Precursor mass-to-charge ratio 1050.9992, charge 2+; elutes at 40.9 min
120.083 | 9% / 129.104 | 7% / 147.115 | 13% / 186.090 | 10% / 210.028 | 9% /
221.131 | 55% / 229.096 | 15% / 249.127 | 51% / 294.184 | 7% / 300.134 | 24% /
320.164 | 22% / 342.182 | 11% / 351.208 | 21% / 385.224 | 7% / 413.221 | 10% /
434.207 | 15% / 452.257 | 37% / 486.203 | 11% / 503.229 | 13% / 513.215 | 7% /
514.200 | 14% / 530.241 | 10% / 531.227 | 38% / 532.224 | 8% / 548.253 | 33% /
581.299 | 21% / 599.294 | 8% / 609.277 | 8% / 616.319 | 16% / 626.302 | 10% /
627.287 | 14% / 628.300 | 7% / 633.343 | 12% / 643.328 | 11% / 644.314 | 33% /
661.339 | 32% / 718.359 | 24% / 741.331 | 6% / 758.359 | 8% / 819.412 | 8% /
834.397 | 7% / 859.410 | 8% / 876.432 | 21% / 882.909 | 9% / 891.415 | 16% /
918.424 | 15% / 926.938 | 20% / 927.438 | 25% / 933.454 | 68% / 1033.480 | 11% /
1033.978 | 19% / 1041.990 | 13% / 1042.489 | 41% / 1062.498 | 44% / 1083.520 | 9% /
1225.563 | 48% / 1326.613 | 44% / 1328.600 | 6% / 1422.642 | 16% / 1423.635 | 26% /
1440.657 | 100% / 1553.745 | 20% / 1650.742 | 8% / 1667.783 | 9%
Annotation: imm F (120.083); y1-H2O (129.104); y1 (147.115); internal AN (186.090); a2 (221.131); internal NN (229.096); b2 (249.127); y2 (294.184); internal ANN (300.134); b3 (320.164); internal NNI (342.182); y3 (351.208); internal ANNI (413.221); b4 (434.207); y4 (452.257); b5-H2O (530.241); b5-NH3 (531.227); b5 (548.253); y5 (581.299); a6 (633.343); b6-H2O (643.328); b6-NH3 (644.314); b6 (661.339); y6 (718.359); b7-NH3 (758.359); y7 (819.412); y15^2+ (834.397); b8-NH3 (859.410); b8 (876.432); y16-NH3^2+ (882.909); y16^2+ (891.415); y17-NH3^2+ (918.424); y17^2+ (926.938); y17^2+ M+1 (927.438); y9 (933.454); parent-H2O^2+ (1041.990); parent-NH3^2+ (1042.489); y10 (1062.498); b11 (1225.563); y12 (1326.613); y13-H2O (1422.642); y13-NH3 (1423.635); y13 (1440.657); y14 (1553.745); y15 (1667.783)
Likeliest peptide: TFANNINTYEGGTHETGFK (near certain)
PTMs: none | Monoisotopic mass: 2099.9548 Da | Bonds covered: 17 of 18 | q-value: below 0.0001 | Neutral mass: 2099.984 Da | Stretches of unproven order: T1-F2

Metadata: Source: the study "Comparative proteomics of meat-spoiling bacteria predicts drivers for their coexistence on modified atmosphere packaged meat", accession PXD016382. The sample: material: bacterial cells; medium: meat simulation medium; time: exponential growth phase. Digestion was done with trypsin. Tandem mass spectra were obtained on Q Exactive HF-X by means of HCD fragmentation.